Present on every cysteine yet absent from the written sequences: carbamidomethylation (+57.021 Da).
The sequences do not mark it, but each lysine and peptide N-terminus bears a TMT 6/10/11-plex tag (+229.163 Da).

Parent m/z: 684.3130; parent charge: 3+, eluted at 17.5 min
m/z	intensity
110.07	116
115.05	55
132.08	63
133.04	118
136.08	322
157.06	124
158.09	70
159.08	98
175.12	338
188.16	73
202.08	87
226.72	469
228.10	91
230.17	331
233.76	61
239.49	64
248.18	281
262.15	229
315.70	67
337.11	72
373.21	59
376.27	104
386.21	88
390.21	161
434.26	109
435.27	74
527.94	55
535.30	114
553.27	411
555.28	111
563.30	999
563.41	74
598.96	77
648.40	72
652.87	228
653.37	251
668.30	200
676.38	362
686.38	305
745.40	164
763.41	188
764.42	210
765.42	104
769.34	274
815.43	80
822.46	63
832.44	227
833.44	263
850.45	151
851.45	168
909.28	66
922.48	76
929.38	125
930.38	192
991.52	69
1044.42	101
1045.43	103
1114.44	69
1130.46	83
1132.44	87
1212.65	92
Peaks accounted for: 175.12 = y(1); 262.15 = y(2); 390.21 = y(3); 553.27 = y(4); 668.30 = y(5); 769.34 = y(6); 929.38 = y(7); 1130.46 = y(9); 434.26 = b(2); 563.30 = b(3); 676.38 = b(4); 763.41 = b(5); 850.45 = b(6); 158.09 = y(1)-17; 745.40 = b(5)-18; 832.44 = b(6)-18; 535.30 = a(3); 648.40 = a(4); 822.46 = a(6); 159.08 = int(SA); 202.08 = int(SN); 133.04 = imm(C(cam)); 136.08 = imm(Y); 230.17 = cleaved tag
Ranked matches:
1) FGEISSASNCTDYQSR, 0.99
Molecular formula: C82[13C]4H132N23[15N]O32S
Monoisotopic mass: 2049.9265 Da
Error: -4.5 ppm
Backbone bonds with an ion: 13 of 15
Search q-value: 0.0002
Precursor neutral mass: 2049.917 Da

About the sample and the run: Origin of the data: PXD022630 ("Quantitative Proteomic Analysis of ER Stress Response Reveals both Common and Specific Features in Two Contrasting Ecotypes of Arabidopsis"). The sample was taken from Arabidopsis thaliana. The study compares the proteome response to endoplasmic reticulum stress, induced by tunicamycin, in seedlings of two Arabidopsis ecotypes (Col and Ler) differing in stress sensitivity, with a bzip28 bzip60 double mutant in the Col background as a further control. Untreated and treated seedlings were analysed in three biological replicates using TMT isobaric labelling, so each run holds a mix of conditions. Sample conditions: material: whole seedlings. The digest was prepared with trypsin. MS/MS on Q Exactive, fragmentation by HCD.